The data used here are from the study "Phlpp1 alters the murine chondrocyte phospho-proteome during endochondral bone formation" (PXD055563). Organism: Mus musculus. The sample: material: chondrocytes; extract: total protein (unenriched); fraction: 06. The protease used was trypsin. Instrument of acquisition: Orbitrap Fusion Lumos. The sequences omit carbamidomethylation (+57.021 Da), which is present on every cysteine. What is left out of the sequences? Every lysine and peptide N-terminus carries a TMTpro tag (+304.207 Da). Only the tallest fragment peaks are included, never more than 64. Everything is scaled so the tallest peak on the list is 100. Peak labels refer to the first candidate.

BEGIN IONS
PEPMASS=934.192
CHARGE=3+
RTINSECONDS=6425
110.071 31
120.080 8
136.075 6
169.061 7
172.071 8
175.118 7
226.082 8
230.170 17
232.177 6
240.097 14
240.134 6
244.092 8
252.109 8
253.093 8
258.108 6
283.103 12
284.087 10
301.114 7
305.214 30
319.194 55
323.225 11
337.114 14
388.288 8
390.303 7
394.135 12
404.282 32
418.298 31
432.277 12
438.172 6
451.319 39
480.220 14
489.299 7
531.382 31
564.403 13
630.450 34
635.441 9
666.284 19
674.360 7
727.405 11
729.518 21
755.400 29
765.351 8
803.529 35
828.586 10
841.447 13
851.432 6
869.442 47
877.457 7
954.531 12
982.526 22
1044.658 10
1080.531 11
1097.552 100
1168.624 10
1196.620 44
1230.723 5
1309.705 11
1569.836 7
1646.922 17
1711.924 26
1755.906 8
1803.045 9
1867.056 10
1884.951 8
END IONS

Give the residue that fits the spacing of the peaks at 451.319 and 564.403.
The match is leucine or isoleucine (L/I): gap 113.084, residue mass 113.084.

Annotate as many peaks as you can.
451.319 y1 +K, 564.403 y2 +L, 635.441 y3 +A, 803.529 y5 +PA, 418.298 b1 +L, 531.382 b2 +L, 630.450 b3 +V, 729.518 b4 +V, 828.586 b5 +V, 1044.658 b7 +TD, 1230.723 b9 +GE, 1569.836 b12 +SHD, 1755.906 b14 +GE, 1884.951 b15 +E, 390.303 a1, 240.134 internal PAA, 110.071 H immonium, 305.214 intact tag

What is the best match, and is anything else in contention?
  LLVVVTDGESHDGEELPAALK 0.99

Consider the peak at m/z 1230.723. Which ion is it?
m/z 1230.723 is assigned as b9, that is, the first 9 residues (LLVVVTDGE), charge 1+.